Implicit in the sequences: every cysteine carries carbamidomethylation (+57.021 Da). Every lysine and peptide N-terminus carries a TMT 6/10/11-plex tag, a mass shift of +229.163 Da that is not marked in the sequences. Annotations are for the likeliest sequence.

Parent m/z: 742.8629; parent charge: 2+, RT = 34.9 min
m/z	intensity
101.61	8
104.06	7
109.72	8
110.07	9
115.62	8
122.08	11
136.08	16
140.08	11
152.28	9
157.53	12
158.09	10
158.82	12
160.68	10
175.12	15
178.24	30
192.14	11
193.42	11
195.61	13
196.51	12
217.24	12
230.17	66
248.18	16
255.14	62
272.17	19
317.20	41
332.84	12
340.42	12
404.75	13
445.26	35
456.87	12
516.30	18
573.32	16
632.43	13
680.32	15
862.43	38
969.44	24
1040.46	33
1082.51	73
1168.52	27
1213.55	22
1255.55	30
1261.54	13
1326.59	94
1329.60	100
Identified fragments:
Imm-Y: 136.08
y1-NH3: 158.09
y1: 175.12
intact tag: 230.17
y2-NH3: 255.14
y2: 272.17
b1: 317.20
b2: 445.26
b3: 516.30
b4: 573.32
y6: 680.32
b7: 862.43
y10: 1040.46
b9: 1082.51
y11: 1168.52
b10: 1213.55
Candidate peptides:
1. SQAGMTGYGMPR, probability 99%
Modifications: only the fixed ones; Formula: C59[13C]4H102N17[15N]O19S2; Matched intensity: 49%; Cleavages seen: 9 of 11; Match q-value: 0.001; Precursor neutral mass: 1483.711 Da; Residues whose order the peaks leave open: M5-T6, Y8-G9

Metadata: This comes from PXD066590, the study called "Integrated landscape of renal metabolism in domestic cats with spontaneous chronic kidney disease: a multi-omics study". The sample was prepared from Felis catus. Protein cleavage by trypsin. MS used: Orbitrap Fusion Lumos.